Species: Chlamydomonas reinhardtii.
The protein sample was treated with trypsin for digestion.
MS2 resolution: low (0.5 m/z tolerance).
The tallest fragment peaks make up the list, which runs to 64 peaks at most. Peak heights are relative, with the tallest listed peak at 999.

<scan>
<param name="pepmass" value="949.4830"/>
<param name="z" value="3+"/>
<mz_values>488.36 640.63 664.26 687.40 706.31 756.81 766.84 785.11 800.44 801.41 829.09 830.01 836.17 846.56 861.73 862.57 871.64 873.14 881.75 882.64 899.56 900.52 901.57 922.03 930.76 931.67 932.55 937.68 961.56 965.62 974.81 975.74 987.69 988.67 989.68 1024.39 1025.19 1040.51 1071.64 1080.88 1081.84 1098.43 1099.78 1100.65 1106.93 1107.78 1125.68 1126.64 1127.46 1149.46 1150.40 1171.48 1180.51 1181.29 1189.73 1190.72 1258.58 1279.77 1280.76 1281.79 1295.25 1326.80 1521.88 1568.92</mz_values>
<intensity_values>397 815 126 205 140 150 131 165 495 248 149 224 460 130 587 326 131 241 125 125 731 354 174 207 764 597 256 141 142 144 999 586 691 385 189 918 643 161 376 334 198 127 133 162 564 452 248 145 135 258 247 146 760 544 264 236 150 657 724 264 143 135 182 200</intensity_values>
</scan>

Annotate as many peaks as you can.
{"y4": 488.36, "y6": 706.31, "y9": 987.69, "y11": 1189.73, "y12": 1326.80, "y12++": 664.26, "y15++": 756.81, "y17++": 861.73, "y19++": 974.81, "y20++": 1024.39, "y21++": 1080.88, "y22++": 1149.46, "y22+++": 766.84, "b6": 687.40, "b7": 800.44, "b8": 899.56, "b10": 1125.68, "b17++": 873.14, "b18++": 930.76, "b22++": 1106.93, "b23++": 1180.51, "y19-H2O++": 965.62, "b7 iso1": 801.41, "b8 iso1": 900.52, "y9 iso1": 988.67, "b10 iso1": 1126.64, "y11 iso1": 1190.72}

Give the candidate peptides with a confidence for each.
- FGVMDHIVPEPLGGAHSDPLAAFPMIK (99%)

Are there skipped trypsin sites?
Count: 0.

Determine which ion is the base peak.
The peak at m/z 974.81 is assigned to y19++, which represents the last 19 residues (PEPLGGAHSDPLAAFPMIK), charge 2+.

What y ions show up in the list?
y4, y6, y9, y11, y12, y15, y17, y19, y20, y21 and y22.

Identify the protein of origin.
acetyl-CoA carboxytransferase (CHLRE_12g519100v5, A8J646), residues 325 to 351.